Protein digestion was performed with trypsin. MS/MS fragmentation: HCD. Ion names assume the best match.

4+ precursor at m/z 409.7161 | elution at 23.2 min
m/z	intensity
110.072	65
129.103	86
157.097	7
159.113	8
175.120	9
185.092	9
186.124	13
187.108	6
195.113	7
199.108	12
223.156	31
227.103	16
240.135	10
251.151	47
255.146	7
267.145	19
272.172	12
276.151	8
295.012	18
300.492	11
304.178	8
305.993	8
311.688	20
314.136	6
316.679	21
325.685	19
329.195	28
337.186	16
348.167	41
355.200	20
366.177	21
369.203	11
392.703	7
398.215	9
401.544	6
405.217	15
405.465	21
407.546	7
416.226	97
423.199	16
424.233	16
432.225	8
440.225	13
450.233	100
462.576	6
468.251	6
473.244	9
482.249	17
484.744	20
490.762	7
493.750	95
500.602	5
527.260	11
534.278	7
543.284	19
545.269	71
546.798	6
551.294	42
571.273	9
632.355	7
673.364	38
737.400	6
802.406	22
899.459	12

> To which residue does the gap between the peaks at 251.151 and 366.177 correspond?
A residue mass of 115.027, that of asparagine (N) with deamidation, matches the observed gap of 115.026.

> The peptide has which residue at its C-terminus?
R, arginine.

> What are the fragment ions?
ion	m/z
y1 +R	175.120
y2 +P	272.172
y3 +G	329.195
y4 +S	416.226
y5 +E	545.269
y6 +K	673.364
y6++	337.186
y7 +E	802.406
y8 +P	899.459
y8++	450.233
y8+++	300.492
y9++ +S	493.750
y10++ +V	543.284
y12+++ +GK	424.233
y13+++ +N[+0.9840]	462.576
b2 +HL	251.151
b3 +N[+0.9840]	366.177
b4 +G	423.199
b5 +K	551.294
b5++	276.151
b6++ +V	325.685
b7 +S	737.400
b7++	369.203
b9++ +PE	482.249
b11+++ +KE	407.546
y2-NH3	255.146
y4-H2O	398.215
y5-H2O	527.260
y7-H2O++	392.703
y9-H2O++	484.744
b3-H2O	348.167
b5-H2O++	267.145
b6-H2O	632.355
b6-H2O++	316.679
b9-H2O++	473.244
a2	223.156
parent-NH3++++	405.465
int(SP-CO)	157.097
int(VS-CO)	159.113
int(SP)	185.092
int(GK)	186.124
int(VS)	187.108
int(PE-CO)	199.108
int(PE)	227.103
int(SPE)	314.136
int(PEK)	355.200
int(PEKES)	571.273
immonium H	110.072

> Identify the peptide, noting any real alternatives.
#1 HLN[+0.9840]GKVSPEKESGPR (99%)

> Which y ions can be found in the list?
y1, y2, y3, y4, y5, y6, y7, y8, y9, y10, y12 and y13.

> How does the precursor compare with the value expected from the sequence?
The calculated m/z is 409.7167, so the error is -1.4 ppm.

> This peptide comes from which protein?
Protocadherin-12 (PCDH12, Q9NPG4), residues 915 to 929.